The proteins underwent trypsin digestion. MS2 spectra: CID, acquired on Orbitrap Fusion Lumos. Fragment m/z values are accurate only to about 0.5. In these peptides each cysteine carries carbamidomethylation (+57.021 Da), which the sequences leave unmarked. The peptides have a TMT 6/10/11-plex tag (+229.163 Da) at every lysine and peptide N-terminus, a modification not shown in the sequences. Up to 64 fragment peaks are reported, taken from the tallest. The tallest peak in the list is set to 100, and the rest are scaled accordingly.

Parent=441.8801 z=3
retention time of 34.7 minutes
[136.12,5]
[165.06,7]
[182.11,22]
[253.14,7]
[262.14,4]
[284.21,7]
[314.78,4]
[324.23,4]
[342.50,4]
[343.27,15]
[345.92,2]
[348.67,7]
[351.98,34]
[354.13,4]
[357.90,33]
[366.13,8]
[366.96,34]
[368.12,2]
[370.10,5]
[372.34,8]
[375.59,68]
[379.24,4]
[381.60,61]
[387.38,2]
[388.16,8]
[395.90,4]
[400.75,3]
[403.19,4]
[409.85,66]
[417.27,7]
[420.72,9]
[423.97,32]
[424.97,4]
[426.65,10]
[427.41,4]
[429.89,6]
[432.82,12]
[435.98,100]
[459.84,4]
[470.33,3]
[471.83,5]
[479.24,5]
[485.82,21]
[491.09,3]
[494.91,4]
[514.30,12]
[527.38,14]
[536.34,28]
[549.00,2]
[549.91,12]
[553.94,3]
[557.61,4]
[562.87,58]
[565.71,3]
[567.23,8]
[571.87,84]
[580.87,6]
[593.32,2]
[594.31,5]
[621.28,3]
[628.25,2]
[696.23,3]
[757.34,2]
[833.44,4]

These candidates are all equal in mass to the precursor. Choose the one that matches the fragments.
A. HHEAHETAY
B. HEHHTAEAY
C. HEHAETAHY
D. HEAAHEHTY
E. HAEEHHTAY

(E)
b and y ion matches: 10 for A, 10 for B, 8 for C, 11 for D and 19 for E.

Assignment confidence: 0.99
Identified fragments:
435.98	p-18^3
571.87	b8^2
381.60	b8^3
562.87	b8-18^2
366.96	b1
357.90	b7^3
536.34	b7^2
182.11	y1
485.82	b6^2
527.38	b7-18^2
567.23	b3
417.27	b5^2
348.67	b4^2
253.14	y2
479.24	y8^2
136.12	imm Y
379.24	y6^2
833.44	b5
314.78	y5^2
354.13	y3
696.23	b4
491.09	y4
757.34	y6
628.25	y5
368.12	b1 M+1